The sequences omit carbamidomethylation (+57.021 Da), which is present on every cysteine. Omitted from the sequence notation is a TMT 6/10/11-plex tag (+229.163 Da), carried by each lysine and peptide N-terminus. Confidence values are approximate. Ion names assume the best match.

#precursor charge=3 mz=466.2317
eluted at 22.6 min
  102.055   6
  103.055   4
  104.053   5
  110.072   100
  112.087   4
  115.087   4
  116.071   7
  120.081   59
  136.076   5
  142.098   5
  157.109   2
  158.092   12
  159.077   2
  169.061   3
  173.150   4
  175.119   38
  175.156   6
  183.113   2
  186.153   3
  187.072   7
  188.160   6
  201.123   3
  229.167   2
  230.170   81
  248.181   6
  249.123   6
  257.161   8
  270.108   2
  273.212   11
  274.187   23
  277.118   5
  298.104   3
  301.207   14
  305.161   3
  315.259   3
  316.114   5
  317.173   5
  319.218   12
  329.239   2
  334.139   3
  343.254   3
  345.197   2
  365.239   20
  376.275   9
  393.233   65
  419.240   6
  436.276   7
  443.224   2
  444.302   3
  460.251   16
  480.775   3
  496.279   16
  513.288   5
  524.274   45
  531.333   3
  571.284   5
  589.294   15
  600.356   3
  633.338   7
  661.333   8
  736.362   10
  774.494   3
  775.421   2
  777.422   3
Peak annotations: 102.055 is imm(E) | 104.053 is imm(M) | 110.072 is imm(H) | 112.087 is imm(R-NH3) | 120.081 is imm(F) | 136.076 is imm(Y) | 157.109 is y1-H2O | 158.092 is y1-NH3 | 159.077 is int(EG-CO) | 169.061 is int(EG-H2O) | 175.119 is y1 | 187.072 is int(EG) | 230.170 is whole tag | 249.123 is int(FE-CO) | 257.161 is y2-NH3 | 274.187 is y2 | 277.118 is int(FE) | 298.104 is int(EGE-H2O) | 316.114 is int(EGE) | 334.139 is int(FEG) | 365.239 is a1 | 393.233 is b1 | 443.224 is y4-NH3 | 460.251 is y4 | 496.279 is a2 | 524.274 is b2 | 571.284 is y5-H2O | 589.294 is y5 | 633.338 is a3 | 661.333 is b3 | 736.362 is y6
Sequence: YMHFEGEVR, 99%
Modifications: only the fixed ones
Monoisotopic mass: 1395.6808 Da
Explained intensity: 79%
Source protein: Galectin (lgals2a, Q6IQI2)
Species: Danio rerio
Order taken from the database: G6-E7

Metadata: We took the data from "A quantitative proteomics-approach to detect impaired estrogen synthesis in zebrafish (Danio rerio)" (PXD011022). The sample is from Danio rerio. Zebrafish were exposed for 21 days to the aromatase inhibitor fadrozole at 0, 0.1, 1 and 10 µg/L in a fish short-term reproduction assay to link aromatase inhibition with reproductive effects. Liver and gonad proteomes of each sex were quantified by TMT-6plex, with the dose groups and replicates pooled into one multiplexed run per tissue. Sample details: material: testis; time: 21 days exposure. Digestion: trypsin. MS used: Q Exactive.